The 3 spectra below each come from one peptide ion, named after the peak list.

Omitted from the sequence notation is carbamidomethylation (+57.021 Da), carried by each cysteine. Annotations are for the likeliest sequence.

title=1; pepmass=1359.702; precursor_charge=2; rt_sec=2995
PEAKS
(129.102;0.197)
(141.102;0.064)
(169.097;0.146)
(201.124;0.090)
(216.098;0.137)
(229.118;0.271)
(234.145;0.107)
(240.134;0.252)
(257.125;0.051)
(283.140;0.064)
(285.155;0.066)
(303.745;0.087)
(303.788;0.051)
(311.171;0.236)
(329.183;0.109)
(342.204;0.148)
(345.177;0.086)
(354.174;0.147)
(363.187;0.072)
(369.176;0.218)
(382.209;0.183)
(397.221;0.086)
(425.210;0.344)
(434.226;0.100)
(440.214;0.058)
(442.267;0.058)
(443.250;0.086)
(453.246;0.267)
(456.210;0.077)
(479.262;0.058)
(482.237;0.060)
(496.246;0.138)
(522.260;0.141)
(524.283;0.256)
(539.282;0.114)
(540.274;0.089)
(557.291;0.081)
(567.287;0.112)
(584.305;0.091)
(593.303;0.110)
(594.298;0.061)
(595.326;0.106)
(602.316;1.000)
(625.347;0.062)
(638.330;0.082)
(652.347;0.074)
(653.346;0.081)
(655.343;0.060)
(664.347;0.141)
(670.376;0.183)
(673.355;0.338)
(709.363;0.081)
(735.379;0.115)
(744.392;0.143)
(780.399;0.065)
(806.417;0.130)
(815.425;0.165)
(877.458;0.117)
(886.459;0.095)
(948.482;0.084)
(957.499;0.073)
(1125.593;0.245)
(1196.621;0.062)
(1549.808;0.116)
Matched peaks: 234.145: y2, 363.187: y3, 434.226: y4, 602.316: y6, 673.355: y7, 744.392: y8, 815.425: y9, 886.459: y10, 957.499: y11, 1125.593: y13, 1196.621: y14, 1549.808: y19, 229.118: b2, 342.204: b3, 443.250: b4, 557.291: b5, 670.376: b6, 129.102: y1-H2O, 345.177: y3-H2O, 584.305: y6-H2O, 655.343: y7-H2O, 539.282: b5-H2O, 540.274: b5-NH3, 653.346: b6-NH3, 201.124: a2, 141.102: AP-CO internal, 169.097: AP internal, 216.098: TN internal, 240.134: AAP internal, 257.125: AGGA internal, 283.140: PAGG internal, 285.155: NIG internal, 311.171: AAPA internal, 329.183: ITN internal, 369.176: PAAE internal, 382.209: PAAAA internal, 442.267: LITN internal, 453.246: PAAAAA internal, 456.210: PAAES internal
Peptide candidates: {"DLITNIGSGVGAAPAGGAAPAAAAAAPAAESK": "near certain"}
Formula: C116H192N34O41
Bonds covered: 17 of 31
Species: Drosophila melanogaster
Order taken from the database: D1-L2, G7-A13, P14-A18, P20-A21, P27-A28, S31-K32

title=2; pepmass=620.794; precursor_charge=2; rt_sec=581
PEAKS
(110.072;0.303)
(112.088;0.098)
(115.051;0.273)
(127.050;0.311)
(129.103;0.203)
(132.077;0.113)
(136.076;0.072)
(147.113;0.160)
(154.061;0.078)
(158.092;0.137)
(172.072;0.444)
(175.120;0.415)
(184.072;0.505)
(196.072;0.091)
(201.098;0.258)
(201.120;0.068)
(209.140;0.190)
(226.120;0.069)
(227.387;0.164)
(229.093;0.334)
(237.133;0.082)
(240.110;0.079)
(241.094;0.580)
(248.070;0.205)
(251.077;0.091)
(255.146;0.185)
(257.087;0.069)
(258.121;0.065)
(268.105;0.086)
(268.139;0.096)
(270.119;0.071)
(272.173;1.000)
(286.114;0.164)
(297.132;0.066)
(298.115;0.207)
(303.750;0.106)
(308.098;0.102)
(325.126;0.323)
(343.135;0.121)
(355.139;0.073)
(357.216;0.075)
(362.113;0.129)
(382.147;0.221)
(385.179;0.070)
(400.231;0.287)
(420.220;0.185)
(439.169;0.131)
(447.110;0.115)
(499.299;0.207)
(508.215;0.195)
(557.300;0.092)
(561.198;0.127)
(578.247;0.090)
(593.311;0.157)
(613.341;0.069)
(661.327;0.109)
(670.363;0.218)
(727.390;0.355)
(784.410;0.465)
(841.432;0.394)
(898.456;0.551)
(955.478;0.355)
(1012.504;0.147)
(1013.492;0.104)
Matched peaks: 175.120: y1, 272.173: y2, 400.231: y3, 499.299: y4, 613.341: y5, 670.363: y6, 727.390: y7, 784.410: y8, 841.432: y9, 898.456: y10, 955.478: y11, 1012.504: y12, 115.051: b2, 172.072: b3, 229.093: b4, 286.114: b5, 343.135: b6, 158.092: y1-NH3, 255.146: y2-NH3, 154.061: b3-H2O, 268.105: b5-H2O, 325.126: b6-H2O, 382.147: b7-H2O, 439.169: b8-H2O, 201.098: a4, 258.121: a5, 226.120: QP internal, 112.088: imm(R-NH3)
Peptide candidates: {"GGGGGGGGGGGNVQPR": "near certain"}
Formula: C47H77N21O19
Bonds covered: 14 of 15
Species: Drosophila melanogaster
Order taken from the database: none

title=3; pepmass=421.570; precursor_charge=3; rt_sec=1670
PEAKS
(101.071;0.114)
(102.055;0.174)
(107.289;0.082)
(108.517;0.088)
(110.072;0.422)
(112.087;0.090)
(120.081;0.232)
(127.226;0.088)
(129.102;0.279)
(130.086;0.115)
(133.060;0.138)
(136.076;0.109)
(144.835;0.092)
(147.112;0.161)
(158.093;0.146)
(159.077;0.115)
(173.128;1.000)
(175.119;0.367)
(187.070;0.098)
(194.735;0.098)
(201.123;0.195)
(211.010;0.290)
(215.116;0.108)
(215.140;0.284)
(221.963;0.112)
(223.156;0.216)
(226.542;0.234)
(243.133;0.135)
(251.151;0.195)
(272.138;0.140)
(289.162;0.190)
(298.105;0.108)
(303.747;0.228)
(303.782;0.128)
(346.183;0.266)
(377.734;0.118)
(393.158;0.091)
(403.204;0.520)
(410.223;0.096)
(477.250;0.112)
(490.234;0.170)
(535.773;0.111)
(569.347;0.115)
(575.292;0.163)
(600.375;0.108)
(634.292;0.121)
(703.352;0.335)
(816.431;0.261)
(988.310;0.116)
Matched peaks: 175.119: y1, 289.162: y2, 575.292: y5, 703.352: y6, 816.431: y7, 477.250: y8^2, 158.093: y1-NH3, 272.138: y2-NH3, 101.071: imm(Q), 110.072: imm(H), 112.087: imm(R-NH3)
Peptide candidates: {"VPIHLQSAQNR": "very likely"}
Formula: C54H91N19O16
Bonds covered: 6 of 10
Order taken from the database: V1-I3, S7-Q9

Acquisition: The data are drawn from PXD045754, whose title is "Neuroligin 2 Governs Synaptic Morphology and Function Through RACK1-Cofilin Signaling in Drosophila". The sample under study is from Drosophila melanogaster. Conditions of this sample: extract: affinity pull-down. Cleavage enzyme: trypsin. Acquired on Q Exactive with HCD.